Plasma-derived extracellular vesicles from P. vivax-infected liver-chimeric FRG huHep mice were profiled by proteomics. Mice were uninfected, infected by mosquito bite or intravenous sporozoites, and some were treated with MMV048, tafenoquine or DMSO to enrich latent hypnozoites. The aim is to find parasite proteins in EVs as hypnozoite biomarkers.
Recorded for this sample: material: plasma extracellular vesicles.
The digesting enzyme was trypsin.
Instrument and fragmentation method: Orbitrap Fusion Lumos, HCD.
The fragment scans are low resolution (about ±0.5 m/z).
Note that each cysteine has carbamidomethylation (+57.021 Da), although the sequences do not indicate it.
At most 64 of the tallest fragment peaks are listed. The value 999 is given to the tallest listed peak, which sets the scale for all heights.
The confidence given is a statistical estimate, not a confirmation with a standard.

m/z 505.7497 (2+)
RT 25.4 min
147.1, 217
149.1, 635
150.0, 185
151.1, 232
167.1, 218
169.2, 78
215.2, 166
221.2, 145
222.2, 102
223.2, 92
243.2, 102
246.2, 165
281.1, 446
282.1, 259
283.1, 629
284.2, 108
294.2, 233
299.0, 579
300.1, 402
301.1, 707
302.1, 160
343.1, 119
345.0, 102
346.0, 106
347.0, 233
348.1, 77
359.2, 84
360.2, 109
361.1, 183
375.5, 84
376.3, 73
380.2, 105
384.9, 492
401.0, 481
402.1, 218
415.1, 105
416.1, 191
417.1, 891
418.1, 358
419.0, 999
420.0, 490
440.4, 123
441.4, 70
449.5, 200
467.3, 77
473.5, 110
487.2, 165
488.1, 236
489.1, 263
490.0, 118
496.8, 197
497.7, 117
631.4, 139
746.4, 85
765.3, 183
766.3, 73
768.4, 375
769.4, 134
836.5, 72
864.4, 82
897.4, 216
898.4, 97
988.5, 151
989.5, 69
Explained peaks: [(147.1, "y1"), (215.2, "a2"), (243.2, "b2"), (246.2, "y2"), (380.2, "b3"), (384.9, "y6++"), (467.3, "b4"), (496.8, "precursor-H2O++"), (631.4, "y5"), (765.3, "b6"), (766.3, "b6 iso1"), (768.4, "y6"), (769.4, "y6 iso1"), (836.5, "a7"), (864.4, "b7"), (897.4, "y7"), (898.4, "y7 iso1")]
Peptide candidates:
* IEHSFEVK with a sodium ion in place of a proton (+21.982 Da) (unlocalised) - 0.90